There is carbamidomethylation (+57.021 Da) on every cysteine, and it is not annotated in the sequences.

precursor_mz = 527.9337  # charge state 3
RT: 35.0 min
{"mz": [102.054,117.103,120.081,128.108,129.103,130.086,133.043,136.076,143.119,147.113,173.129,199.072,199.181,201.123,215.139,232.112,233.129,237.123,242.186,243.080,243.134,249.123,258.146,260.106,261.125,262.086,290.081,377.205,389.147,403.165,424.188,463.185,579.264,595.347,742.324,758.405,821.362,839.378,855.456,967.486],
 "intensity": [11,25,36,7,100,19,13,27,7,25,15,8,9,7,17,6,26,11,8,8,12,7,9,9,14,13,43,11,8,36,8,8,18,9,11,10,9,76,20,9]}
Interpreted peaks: 147.113 = y1 +K, 377.205 = y3 +TE, 579.264 = y5 +SD, 742.324 = y6 +Y, 839.378 = y7 +P, 967.486 = y8 +K, 260.106 = b2 +VC, 389.147 = b3 +E, 129.103 = y1-H2O, 130.086 = y1-NH3, 258.146 = y2-H2O, 821.362 = y7-H2O, 232.112 = a2, 403.165 = CEL internal, 463.185 = PYSD internal, 102.054 = immonium E, 133.043 = immonium C(cam), 136.076 = immonium Y
ID: VCELLKPYSDTEK
Reliability: 0.99
Chemical formula: C69H112N16O24S; Calculated mass: 1580.7756 Da; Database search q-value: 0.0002; Neutral mass: 1580.779 Da

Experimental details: Conditions of this sample: organism: Treponema pedis; material: cell pellet. Digestion was done with trypsin. Spectra were acquired on Q Exactive.